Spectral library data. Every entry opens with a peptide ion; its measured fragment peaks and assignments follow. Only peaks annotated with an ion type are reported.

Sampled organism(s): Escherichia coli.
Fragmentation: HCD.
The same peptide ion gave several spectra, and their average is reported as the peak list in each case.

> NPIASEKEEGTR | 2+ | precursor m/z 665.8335
175.118	36% (y1)
183.149	30% (internal PI-CO)
184.107	18% (a2)
195.076	15% (b2-NH3)
211.144	14% (internal PI)
212.102	28% (b2)
307.176	20% (b3-H2O)
308.159	47% (b3-NH3)
325.186	55% (b3)
333.187	23% (y3)
379.197	12% (b4-NH3)
396.223	13% (b4)
462.229	18% (y4)
503.743	13% (y9²⁺)
560.283	14% (y10²⁺)
591.271	19% (y5)
608.810	47% (y11²⁺)
656.823	11% (parent-H2O²⁺)
657.321	29% (parent-NH3²⁺)
719.366	22% (y6)
848.406	15% (y7)
935.440	61% (y8)
988.469	8% (y9-H2O)
1006.476	100% (y9)
1119.559	45% (y10)
Estimated confidence: near certain

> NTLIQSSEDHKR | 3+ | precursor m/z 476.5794
101.071	29% (immonium Q)
102.055	9% (immonium E)
110.071	100% (immonium H)
158.092	9% (y1-NH3)
175.119	71% (y1)
188.103	32% (a2)
198.087	20% (b2-H2O)
199.072	8% (b2-NH3)
216.098	24% (b2)
220.640	15% (y3²⁺)
303.213	13% (y2)
311.171	10% (b3-H2O)
429.707	11% (y7²⁺)
440.272	43% (y3)
484.731	23% (y8-H2O²⁺)
485.225	33% (y8-NH3²⁺)
493.736	9% (y8²⁺)
550.278	13% (y9²⁺)
555.301	13% (y4)
771.373	16% (y6)
858.405	41% (y7)
969.441	9% (y8-NH3)
986.465	14% (y8)
Estimated confidence: near certain